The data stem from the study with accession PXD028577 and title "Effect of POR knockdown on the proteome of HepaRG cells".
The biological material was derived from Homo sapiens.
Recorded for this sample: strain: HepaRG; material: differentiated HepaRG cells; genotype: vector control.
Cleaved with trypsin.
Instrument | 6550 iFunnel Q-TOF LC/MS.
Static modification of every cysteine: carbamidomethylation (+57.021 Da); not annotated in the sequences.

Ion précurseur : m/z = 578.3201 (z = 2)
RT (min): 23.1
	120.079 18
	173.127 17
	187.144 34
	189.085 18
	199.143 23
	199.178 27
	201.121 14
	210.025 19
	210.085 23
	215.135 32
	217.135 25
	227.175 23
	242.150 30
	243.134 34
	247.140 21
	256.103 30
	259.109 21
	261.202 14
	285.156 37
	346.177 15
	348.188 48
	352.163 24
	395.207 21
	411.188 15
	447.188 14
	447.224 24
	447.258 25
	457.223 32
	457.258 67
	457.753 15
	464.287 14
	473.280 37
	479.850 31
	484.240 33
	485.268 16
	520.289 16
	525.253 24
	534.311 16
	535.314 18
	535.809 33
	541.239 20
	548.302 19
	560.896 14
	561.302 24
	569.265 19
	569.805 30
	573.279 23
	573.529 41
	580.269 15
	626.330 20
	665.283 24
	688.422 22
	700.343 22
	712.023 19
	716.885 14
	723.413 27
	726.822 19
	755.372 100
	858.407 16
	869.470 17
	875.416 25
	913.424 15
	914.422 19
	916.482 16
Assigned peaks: y5 at 700.343, y7 +AS at 858.407, b2 +IL at 227.175, a2 at 199.178, precursor-NH3²⁺ at 569.805
Interpretation: ILAASWPQNR
Probability: 0.90
PTMs: none | Chemical formula: C52H82N16O14 | Precursor error: +5.2 ppm | Bonds covered: 3 of 9 | Species: Homo sapiens | Observed mass: 1154.626 Da | Residues the ladder does not order: A4-S5, W6-R10